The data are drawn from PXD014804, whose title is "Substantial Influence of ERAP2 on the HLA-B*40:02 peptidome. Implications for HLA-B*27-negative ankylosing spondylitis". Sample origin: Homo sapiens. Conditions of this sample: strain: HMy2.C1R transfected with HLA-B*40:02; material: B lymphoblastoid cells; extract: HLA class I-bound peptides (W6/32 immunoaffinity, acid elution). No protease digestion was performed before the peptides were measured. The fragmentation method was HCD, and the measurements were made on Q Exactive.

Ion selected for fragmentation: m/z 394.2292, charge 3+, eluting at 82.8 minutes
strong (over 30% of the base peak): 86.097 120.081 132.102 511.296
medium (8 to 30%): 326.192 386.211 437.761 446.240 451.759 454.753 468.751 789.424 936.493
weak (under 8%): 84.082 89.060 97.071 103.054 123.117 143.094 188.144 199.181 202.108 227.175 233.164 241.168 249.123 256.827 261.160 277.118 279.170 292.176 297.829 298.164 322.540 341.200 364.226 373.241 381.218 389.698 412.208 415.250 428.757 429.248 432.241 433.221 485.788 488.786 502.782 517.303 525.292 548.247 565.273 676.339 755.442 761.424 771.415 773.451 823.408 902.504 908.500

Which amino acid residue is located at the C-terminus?
Residue: leucine or isoleucine (L/I).

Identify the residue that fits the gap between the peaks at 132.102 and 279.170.
The interval measures 147.068 and matches phenylalanine (F), residue mass 147.068.

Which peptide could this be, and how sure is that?
1. FERDKLIFL | 99%

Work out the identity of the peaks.
132.10 y(1); 279.17 y(2); 517.30 y(8)^2; 277.12 b(2); 433.22 b(3); 548.25 b(4); 676.34 b(5); 789.42 b(6); 902.50 b(7); 451.76 b(7)^2; 525.29 b(8)^2; 261.16 y(2)-18; 771.42 b(6)-18; 386.21 b(6)-18^2; 249.12 a(2); 199.18 int. LI-28; 227.18 int. LI; 84.08 imm(K-17); 86.10 imm(L/I); 120.08 imm(F)